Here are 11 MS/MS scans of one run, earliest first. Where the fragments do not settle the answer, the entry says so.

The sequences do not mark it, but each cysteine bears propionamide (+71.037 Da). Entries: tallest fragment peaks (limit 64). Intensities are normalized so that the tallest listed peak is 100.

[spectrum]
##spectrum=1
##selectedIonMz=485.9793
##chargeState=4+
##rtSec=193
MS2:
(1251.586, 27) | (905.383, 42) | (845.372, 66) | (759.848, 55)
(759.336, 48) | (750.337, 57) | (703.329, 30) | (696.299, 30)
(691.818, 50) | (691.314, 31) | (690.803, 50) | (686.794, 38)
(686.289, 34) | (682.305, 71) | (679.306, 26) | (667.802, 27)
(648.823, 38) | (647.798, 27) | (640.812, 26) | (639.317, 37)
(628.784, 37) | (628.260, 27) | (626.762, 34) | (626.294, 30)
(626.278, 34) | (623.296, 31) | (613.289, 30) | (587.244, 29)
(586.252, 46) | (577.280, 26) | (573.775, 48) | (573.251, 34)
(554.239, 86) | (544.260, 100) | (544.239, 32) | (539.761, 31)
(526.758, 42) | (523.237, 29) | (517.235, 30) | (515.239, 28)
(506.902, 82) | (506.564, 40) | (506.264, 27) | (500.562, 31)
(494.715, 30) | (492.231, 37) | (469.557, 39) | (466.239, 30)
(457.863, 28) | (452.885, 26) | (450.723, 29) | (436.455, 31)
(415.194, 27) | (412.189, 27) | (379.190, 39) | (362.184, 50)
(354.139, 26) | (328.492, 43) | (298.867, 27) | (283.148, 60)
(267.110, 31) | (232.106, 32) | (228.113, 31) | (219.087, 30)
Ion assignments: no ion series assigned
Proposed peptides: no confident match

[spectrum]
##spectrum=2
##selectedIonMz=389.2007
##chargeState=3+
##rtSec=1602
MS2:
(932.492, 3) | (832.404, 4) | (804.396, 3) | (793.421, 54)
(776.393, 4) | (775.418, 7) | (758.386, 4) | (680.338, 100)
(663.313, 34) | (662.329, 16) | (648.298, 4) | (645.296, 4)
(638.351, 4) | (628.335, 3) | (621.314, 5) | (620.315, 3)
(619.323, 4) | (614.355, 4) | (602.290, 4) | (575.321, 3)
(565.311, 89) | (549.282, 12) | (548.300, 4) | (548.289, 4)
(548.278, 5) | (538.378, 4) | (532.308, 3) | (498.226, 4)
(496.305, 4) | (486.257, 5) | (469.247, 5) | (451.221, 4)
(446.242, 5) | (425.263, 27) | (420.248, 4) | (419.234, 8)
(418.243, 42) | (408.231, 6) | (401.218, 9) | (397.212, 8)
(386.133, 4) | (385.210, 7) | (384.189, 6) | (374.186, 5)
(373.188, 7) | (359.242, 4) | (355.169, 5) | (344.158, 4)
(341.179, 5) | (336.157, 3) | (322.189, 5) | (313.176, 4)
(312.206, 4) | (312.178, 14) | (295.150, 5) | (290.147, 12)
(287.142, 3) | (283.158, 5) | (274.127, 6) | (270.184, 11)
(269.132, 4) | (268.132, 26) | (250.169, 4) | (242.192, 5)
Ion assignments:
m/z 680.338: y5
m/z 565.311: y4
m/z 793.421: y6
m/z 418.243: y3
m/z 663.313: y5-NH3
m/z 662.329: y5-H2O
m/z 290.147: y2
m/z 401.218: y3-NH3
m/z 397.212: y6(2+)
m/z 775.418: y6-H2O
m/z 548.278: y4-NH3
m/z 486.257: b4
m/z 283.158: y4(2+)
m/z 776.393: y6-NH3
Proposed peptides: {"[Formyl]-SEKLDFKDR": "fairly confident"}
Elemental formula: C50H80N14O18
Intensity explained: 58%

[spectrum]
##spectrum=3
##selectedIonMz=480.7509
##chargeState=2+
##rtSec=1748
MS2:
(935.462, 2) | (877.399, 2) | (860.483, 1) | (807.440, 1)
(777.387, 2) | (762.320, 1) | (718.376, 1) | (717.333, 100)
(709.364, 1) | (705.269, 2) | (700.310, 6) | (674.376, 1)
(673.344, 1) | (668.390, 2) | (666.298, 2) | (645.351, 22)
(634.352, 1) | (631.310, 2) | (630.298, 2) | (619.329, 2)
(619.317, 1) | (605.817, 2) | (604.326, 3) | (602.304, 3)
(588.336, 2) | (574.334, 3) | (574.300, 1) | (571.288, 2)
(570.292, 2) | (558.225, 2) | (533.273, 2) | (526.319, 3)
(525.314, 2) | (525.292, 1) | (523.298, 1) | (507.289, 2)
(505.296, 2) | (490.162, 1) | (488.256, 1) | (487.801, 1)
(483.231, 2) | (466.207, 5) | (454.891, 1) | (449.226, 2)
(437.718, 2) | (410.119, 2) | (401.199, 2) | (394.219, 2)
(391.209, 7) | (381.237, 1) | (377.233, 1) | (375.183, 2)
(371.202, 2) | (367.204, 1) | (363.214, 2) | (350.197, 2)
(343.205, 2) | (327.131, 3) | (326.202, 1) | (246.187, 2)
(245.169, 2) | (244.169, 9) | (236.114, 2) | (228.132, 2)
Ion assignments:
m/z 717.333: b6
m/z 244.169: y2
m/z 391.209: b3
m/z 700.310: b6-NH3
m/z 602.304: b5
m/z 327.131: int(PND)
m/z 570.292: y5
m/z 245.169: y2 iso1
m/z 363.214: a3
m/z 483.231: int(RPND)
m/z 488.256: b4
m/z 709.364: y6-NH3
Proposed peptides: {"SFRPNDPK": "leaning"}

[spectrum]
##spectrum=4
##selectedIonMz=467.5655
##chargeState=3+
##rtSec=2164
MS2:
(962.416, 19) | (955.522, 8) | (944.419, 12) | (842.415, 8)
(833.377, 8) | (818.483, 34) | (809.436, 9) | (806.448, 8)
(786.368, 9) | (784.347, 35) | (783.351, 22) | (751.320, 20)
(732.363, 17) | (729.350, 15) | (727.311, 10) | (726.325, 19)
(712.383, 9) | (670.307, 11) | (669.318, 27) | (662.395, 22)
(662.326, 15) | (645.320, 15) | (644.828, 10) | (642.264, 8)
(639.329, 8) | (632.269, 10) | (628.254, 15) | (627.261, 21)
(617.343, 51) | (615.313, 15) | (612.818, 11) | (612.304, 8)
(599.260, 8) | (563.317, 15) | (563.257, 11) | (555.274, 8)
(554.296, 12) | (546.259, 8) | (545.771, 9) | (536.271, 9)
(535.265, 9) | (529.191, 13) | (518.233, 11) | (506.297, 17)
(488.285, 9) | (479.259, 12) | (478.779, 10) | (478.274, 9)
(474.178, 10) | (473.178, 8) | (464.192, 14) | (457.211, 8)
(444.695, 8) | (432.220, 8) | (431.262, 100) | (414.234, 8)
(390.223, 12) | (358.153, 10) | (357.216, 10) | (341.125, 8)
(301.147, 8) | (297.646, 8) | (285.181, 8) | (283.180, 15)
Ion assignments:
m/z 431.262: y4
m/z 617.343: y5
m/z 784.347: b8
m/z 669.318: b7
m/z 962.416: y8
m/z 732.363: y6
m/z 554.296: b6
m/z 944.419: y8-H2O
m/z 357.216: y3-NH3
m/z 358.153: int(WGN)
m/z 545.771: y9(2+)
m/z 473.178: int(DWGN)
m/z 414.234: y4-NH3
Proposed peptides: {"GGT[Dehydrated]LKDDDWGNIK": "leaning", "GGTLKDD[Dehydrated]DWGNIK": "doubtful", "GGTLKD[Dehydrated]DDWGNIK": "doubtful"}
Localization is not certain.

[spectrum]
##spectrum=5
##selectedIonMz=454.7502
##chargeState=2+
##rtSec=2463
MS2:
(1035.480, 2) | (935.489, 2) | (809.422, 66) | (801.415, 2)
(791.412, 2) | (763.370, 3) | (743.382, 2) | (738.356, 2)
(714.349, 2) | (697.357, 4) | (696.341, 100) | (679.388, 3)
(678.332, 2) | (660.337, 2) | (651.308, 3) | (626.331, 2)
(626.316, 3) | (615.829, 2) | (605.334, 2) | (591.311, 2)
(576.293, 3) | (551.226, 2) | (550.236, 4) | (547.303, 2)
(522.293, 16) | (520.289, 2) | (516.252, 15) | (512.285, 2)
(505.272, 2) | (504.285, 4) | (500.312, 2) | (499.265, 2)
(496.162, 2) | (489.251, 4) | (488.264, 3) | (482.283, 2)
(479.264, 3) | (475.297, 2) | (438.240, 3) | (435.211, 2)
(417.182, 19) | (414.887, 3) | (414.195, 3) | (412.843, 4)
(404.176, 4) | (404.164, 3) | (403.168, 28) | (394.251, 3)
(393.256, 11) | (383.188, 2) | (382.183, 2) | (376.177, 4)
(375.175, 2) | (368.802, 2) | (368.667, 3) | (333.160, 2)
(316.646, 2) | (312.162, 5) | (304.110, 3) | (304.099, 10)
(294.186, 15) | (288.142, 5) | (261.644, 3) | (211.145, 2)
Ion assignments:
m/z 696.341: y5
m/z 809.422: y6
m/z 403.168: int(CEV)
m/z 417.182: int(LCE)
m/z 522.293: y4
m/z 516.252: b4
m/z 294.186: y2
m/z 393.256: y3
m/z 304.099: int(CE)
m/z 288.142: int(LC)
m/z 550.236: int(CEVF)
m/z 504.285: y4-H2O
m/z 791.412: y6-H2O
m/z 505.272: y4-NH3
m/z 678.332: y5-H2O
Proposed peptides: {"VLCEVFK": "confident"}
Elemental formula: C42H69N9O11S
Intensity explained: 70%

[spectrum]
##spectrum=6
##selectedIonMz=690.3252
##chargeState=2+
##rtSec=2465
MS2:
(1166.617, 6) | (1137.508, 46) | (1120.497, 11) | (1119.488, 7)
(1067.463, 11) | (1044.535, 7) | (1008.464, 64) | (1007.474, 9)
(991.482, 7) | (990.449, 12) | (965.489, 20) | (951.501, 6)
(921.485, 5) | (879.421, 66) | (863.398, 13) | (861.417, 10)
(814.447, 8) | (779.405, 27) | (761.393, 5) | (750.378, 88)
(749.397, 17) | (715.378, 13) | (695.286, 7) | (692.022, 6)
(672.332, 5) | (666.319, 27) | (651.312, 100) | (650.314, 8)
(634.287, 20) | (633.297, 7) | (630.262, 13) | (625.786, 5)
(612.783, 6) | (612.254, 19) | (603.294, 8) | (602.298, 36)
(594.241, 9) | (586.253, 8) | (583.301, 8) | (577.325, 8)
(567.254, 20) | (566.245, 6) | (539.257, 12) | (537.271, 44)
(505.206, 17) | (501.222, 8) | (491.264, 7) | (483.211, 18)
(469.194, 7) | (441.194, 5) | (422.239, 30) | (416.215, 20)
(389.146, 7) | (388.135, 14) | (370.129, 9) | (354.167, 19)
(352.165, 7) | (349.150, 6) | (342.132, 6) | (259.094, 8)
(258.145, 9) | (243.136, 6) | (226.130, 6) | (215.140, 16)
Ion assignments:
m/z 651.312: y5
m/z 750.378: y6
m/z 879.421: y7
m/z 1008.464: y8
m/z 1137.508: y9
m/z 537.271: y4
m/z 422.239: y3
m/z 634.287: y5-NH3
m/z 354.167: b3-H2O
m/z 612.254: b5-H2O
m/z 483.211: b4-H2O
m/z 505.206: int(NN[Deamidated]FQ)
m/z 215.140: a2
m/z 388.135: int(EEE)
m/z 630.262: b5
m/z 990.449: y8-H2O
m/z 1120.497: y9-NH3
m/z 861.417: y7-H2O
m/z 258.145: y2-NH3
m/z 259.094: int(EE)
m/z 501.222: b4
m/z 1119.488: y9-H2O
m/z 243.136: b2
Proposed peptides: {"ELEEEVNN[Deamidated]FQK": "fairly confident"}
Elemental formula: C59H90N14O24
Intensity explained: 61%

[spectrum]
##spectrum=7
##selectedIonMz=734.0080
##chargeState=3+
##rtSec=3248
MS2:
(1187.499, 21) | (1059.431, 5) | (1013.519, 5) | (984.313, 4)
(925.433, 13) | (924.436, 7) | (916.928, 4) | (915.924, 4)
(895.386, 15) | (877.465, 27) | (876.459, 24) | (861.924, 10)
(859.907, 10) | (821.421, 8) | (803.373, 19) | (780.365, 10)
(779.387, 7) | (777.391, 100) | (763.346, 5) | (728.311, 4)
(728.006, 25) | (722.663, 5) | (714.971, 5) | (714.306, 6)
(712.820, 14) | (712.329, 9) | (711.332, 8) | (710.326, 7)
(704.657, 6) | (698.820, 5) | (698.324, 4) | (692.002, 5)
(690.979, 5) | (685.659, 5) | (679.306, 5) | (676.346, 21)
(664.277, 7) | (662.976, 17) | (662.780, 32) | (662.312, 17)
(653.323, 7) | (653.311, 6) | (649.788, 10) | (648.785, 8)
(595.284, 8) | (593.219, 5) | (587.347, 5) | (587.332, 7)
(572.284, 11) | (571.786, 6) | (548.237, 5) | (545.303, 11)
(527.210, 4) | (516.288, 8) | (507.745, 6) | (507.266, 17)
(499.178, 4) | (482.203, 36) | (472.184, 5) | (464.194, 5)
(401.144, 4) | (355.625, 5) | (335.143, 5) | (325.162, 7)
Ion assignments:
m/z 777.391: y6
m/z 482.203: b5
m/z 662.780: b12(2+)
m/z 728.006: precursor-H2O(3+)
m/z 876.459: y7
m/z 676.346: y5
m/z 1187.499: b11
m/z 803.373: y13(2+)
m/z 662.312: y16(3+)
m/z 507.266: y8(2+)
m/z 895.386: b9
m/z 545.303: y4
m/z 780.365: b8
m/z 859.907: y14(2+)
m/z 595.284: b6
m/z 710.326: y18(3+)
m/z 924.436: y15(2+)
m/z 653.311: y10(2+)
m/z 571.786: y9(2+)
m/z 335.143: b4-H2O
m/z 1013.519: y8
m/z 763.346: b8-NH3
m/z 464.194: b5-H2O
m/z 915.924: y15-NH3(2+)
Proposed peptides: {"AGSHELGQDYEHVTMLQER": "confident"}
Elemental formula: C92H142N28O33S
Intensity explained: 59%

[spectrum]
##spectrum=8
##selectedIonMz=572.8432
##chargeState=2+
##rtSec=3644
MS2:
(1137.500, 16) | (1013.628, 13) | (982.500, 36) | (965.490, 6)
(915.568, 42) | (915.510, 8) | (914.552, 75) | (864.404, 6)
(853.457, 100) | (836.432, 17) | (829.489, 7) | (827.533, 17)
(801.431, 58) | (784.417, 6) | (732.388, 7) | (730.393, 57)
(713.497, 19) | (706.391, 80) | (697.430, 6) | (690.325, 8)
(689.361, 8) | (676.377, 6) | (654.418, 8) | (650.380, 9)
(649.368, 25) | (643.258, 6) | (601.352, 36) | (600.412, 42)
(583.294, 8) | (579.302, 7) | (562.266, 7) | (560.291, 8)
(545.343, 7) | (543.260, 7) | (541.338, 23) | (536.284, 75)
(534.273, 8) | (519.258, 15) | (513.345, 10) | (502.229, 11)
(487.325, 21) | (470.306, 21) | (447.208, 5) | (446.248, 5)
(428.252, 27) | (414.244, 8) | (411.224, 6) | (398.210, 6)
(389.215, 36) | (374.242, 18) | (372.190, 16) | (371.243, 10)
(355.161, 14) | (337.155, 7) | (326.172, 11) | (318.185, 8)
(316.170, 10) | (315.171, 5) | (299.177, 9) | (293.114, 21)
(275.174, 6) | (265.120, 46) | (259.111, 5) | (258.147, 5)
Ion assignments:
m/z 914.552: y8
m/z 600.412: y5
m/z 487.325: y4
m/z 470.306: y4-NH3
m/z 713.497: y6
m/z 374.242: y3
m/z 827.533: y7
m/z 1013.628: y9
Proposed peptides: {"MVSNILLINK": "confident"}
Elemental formula: C51H93N13O14S
Intensity explained: 18%

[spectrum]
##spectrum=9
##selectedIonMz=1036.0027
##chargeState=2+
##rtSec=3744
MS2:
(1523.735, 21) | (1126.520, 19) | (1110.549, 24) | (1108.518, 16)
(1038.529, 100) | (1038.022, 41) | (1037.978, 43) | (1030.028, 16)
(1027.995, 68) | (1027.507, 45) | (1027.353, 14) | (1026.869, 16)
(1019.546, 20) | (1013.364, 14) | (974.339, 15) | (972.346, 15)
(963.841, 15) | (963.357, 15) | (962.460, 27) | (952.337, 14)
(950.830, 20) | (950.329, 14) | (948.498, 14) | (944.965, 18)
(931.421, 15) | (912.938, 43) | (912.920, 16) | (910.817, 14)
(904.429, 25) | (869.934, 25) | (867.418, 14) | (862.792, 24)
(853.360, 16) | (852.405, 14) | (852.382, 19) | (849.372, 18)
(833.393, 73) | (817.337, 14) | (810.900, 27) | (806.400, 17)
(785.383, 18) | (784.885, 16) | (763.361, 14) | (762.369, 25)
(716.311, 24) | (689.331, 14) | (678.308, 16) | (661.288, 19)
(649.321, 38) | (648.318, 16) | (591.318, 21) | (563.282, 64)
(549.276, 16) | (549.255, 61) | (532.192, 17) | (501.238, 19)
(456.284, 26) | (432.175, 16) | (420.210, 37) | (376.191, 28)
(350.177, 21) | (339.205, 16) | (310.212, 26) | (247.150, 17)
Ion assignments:
m/z 833.393: y8
m/z 563.282: b5
m/z 549.255: y5
m/z 1027.507: precursor-NH3(2+)
m/z 912.938: y17(2+)
m/z 420.210: y4
m/z 962.460: b9
m/z 904.429: y17-NH3(2+)
m/z 762.369: y7
m/z 661.288: b6-NH3
m/z 849.372: b8
m/z 432.175: int(SQTN[Deamidated])
m/z 678.308: b6
m/z 648.318: y6
Proposed peptides: {"FVSQTN[Deamidated]GNLYIANVEASDK": "fairly confident", "FVSQTNGN[Deamidated]LYIANVEASDK": "doubtful"}
Localization is not certain.
Elemental formula: C90H139N23O33
Intensity explained: 31%

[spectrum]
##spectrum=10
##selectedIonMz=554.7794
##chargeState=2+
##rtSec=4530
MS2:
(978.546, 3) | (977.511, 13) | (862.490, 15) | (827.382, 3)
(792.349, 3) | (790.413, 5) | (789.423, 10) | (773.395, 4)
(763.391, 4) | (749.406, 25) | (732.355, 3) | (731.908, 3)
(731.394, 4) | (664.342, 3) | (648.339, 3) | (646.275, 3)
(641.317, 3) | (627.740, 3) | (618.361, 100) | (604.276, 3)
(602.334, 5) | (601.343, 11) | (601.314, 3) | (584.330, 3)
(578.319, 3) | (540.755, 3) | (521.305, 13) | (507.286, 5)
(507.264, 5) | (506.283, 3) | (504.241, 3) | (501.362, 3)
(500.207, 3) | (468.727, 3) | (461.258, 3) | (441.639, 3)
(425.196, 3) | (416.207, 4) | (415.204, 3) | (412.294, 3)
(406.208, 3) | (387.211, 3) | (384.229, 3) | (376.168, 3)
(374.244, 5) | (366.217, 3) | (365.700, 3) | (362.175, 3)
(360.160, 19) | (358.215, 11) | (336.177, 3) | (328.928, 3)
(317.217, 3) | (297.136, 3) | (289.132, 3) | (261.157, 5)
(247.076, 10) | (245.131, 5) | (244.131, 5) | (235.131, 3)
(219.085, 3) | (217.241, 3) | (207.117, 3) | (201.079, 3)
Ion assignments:
m/z 618.361: y5
m/z 749.406: y6
m/z 360.160: b3
m/z 862.490: y7
m/z 977.511: y8
m/z 521.305: y4
m/z 358.215: int(PFI)
m/z 601.343: y5-NH3
m/z 247.076: b2
m/z 374.244: y3
m/z 245.131: int(LM)
m/z 244.131: y2-NH3
m/z 261.157: y2
m/z 376.168: int(MPF)
Proposed peptides: {"MDLMPFINK": "confident"}
Elemental formula: C50H81N11O13S2
Intensity explained: 59%

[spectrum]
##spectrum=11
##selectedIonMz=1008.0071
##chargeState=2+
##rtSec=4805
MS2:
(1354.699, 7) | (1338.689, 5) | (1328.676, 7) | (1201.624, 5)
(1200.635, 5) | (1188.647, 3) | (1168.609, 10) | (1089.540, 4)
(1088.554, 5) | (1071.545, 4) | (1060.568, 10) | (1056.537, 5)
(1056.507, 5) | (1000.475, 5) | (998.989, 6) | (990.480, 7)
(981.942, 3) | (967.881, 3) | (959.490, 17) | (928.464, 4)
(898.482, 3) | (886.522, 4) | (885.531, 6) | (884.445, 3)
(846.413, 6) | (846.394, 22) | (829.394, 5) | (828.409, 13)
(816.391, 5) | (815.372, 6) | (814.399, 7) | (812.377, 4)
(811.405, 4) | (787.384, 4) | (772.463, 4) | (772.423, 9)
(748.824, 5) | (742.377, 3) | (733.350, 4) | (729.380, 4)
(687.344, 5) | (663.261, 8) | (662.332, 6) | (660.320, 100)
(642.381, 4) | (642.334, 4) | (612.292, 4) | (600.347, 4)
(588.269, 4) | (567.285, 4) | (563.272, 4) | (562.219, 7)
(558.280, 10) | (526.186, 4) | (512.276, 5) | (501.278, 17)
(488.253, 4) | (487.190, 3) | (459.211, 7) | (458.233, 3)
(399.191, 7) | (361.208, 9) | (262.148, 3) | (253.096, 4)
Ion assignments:
m/z 660.320: y6
m/z 846.394: y7
m/z 959.490: y8
m/z 828.409: y14-NH3(2+)
m/z 558.280: b5
m/z 1168.609: b10
m/z 361.208: y3
m/z 1354.699: b11
m/z 814.399: b7
m/z 1328.676: y11
m/z 459.211: y4-NH3
m/z 998.989: precursor-NH3(2+)
m/z 1200.635: y10
m/z 563.272: y5
m/z 458.233: y4-H2O
m/z 884.445: y15-H2O(2+)
Proposed peptides: {"VELSEQQLQLWPSDVDK at M+1": "tentative", "VELSEQ[Deamidated]QLQLWPSDVDK": "doubtful"}
A deamidated peptide is hard to tell from a heavier isotope of the unmodified one.

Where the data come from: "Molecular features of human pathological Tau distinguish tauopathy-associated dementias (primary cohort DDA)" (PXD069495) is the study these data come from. Derived from Homo sapiens. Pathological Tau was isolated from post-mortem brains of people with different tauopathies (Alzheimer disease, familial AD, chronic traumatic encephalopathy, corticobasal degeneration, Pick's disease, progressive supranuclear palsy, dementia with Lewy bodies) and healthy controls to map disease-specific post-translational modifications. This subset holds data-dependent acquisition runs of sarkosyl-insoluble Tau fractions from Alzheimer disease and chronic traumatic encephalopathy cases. Sample conditions: material: cerebral cortex; clinical group: Alzheimer disease; extract: sarkosyl-insoluble fraction. Protein digestion was performed with trypsin. The spectra were recorded on timsTOF Pro.